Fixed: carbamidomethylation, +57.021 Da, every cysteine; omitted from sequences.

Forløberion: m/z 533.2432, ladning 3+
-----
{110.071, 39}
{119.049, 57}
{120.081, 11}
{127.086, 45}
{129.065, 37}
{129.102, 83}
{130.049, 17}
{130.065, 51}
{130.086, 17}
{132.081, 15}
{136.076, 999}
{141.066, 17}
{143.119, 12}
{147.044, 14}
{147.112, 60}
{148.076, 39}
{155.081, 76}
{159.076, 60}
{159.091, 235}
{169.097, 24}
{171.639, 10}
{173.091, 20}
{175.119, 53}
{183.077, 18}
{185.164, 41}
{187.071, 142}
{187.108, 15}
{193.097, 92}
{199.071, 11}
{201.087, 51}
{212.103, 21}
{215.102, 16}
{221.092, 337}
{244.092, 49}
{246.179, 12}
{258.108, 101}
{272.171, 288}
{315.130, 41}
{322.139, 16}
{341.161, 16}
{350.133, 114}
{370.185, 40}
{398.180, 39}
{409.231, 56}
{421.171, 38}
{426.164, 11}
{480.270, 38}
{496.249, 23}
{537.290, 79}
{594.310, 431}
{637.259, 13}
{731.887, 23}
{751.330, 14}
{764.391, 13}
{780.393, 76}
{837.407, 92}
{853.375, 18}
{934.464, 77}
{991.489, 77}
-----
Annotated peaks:
  175.119 y1 +R
  272.171 y2 +P
  409.231 y3 +H
  480.270 y4 +A
  537.290 y5 +G
  594.310 y6 +G
  780.393 y7 +W
  837.407 y8 +G
  934.464 y9 +P
  991.489 y10 +G
  496.249 y10^2+
  221.092 b2 +YG
  350.133 b3 +E
  421.171 b4 +A
  193.097 a2
  322.139 a3
  127.086 GP-28 internal
  129.065 AG internal
  155.081 GP internal
  159.076 GE-28 internal
  173.091 EA-28 internal
  183.077 EA-18 internal
  187.071 GE internal
  201.087 EA internal
  212.103 GPG internal
  244.092 GEG internal
  258.108 GEA internal
  315.130 GEAG internal
  341.161 PGW internal
  398.180 GPGW internal
  110.071 immonium H
  136.076 immonium Y
  159.091 immonium W
First choice: YGEAGEGPGWGGAHPR - 0.99
PTMs: none; Chemical formula: C70H96N22O22; Calculated monoisotopic mass: 1596.7070 Da; Precursor mass error: +0.5 ppm; Explained intensity: 86%; From protein: Valine--tRNA ligase (VARS1, P26640); Species: Homo sapiens; Stretches of unproven order: Y1-G2, G5-E6

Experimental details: Material from Homo sapiens was analysed. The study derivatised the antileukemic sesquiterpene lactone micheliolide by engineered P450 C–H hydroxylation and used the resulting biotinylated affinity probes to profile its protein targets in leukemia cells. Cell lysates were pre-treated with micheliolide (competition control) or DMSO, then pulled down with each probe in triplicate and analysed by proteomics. Recorded for this sample: strain: M9-ENL1; material: cell lysate; extract: neutravidin pull-down with biotinylated micheliolide probe. Protease for the digest: trypsin. Mass spectrometer Q Exactive Plus, fragmentation HCD.